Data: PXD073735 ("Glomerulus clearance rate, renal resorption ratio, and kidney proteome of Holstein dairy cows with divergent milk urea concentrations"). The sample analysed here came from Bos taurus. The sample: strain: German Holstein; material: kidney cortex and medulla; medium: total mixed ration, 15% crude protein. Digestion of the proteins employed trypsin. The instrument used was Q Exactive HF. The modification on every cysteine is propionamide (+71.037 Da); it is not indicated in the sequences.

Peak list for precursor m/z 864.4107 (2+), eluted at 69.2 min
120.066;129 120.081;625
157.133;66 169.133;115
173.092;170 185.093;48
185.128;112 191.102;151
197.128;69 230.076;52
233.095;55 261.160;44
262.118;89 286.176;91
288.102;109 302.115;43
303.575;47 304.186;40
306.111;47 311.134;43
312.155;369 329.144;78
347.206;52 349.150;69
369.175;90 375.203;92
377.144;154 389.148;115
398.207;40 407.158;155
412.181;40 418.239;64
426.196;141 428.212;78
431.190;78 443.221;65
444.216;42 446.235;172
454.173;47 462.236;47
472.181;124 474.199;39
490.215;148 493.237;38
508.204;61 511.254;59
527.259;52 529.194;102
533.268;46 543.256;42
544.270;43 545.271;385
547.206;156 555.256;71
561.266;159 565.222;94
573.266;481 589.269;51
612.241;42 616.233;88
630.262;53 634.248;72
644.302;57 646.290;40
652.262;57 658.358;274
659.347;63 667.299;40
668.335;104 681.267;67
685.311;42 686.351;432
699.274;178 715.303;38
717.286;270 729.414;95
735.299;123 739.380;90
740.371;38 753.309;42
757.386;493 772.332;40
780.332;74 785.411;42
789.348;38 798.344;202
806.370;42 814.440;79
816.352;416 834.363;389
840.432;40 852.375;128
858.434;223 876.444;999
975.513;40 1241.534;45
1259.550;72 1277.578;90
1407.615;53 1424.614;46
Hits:
1. SSMTTGSTVPVDGGFLAT - 99%
Molecular formula: C73H118N18O28S
Calculated monoisotopic mass: 1726.8084 Da
Precursor mass error: -0.9 ppm
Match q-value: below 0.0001
Organism: Bos taurus
Stretches of unproven order: S1-M3, P10-G14
Annotated peaks:
- y1 +T, 120.066
- y2 +A, 191.102
- y3 +L, 304.186
- y9, 876.444
- y10 +V, 975.513
- b3 +SSM, 306.111
- b4 +T, 407.158
- b5 +T, 508.204
- b6 +G, 565.222
- b7 +S, 652.262
- b8 +T, 753.309
- b9 +V, 852.375
- b14, 1277.578
- b15 +F, 1424.614
- y2-H2O, 173.092
- y3-H2O, 286.176
- y9-H2O, 858.434
- b3-H2O, 288.102
- b4-H2O, 389.148
- b7-H2O, 634.248
- b8-H2O, 735.299
- b9-H2O, 834.363
- b14-H2O, 1259.550
- int(DGG), 230.076
- int(GGF), 262.118
- int(PVD), 312.155
- int(VDGG), 329.144
- int(PVDG), 369.175
- int(GGFL), 375.203
- int(DGGF), 377.144
- int(PVDGG), 426.196
- int(PVDGGF), 573.266
- immonium F, 120.081